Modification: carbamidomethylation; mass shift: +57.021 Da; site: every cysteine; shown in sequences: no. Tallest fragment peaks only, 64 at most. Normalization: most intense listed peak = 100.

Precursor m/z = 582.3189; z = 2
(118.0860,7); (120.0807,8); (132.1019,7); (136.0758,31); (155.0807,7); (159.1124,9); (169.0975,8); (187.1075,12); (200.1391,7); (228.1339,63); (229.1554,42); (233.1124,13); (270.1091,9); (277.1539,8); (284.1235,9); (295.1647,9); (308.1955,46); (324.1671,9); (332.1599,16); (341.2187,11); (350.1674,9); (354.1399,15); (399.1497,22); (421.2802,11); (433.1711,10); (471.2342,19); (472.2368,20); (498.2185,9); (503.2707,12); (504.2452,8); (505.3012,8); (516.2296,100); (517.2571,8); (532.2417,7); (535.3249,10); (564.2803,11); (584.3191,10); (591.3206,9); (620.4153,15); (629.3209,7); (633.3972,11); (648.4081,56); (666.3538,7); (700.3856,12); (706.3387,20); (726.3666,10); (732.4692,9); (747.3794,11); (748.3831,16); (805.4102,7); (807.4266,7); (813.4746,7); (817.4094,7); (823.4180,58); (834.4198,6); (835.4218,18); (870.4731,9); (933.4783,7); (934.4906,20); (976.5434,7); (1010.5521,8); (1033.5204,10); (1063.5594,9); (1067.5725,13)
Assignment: INIPPLPADDV
Confidence: firm, 99%
Modified residues: none
Formula: C53H86N12O17
Calculated monoisotopic mass: 1162.6234 Da
Residues whose order the peaks leave open: I1-N2, P7-D9
Annotation: 118.09 is y1; 233.11 is y2; 516.23 is y5; 726.37 is y7; 823.42 is y8; 228.13 is b2; 341.22 is b3; 535.32 is b5; 648.41 is b6; 498.22 is y5-H2O; 805.41 is y8-H2O; 1033.52 is y10-NH3; 200.14 is a2; 620.42 is a6; 284.12 is int. PAD; 308.20 is int. IPP; 399.15 is int. PADD; 421.28 is int. IPPL

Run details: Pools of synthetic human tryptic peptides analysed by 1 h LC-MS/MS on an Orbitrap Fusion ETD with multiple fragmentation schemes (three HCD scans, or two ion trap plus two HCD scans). Fragmentation used: HCD. Source: synthetic peptides.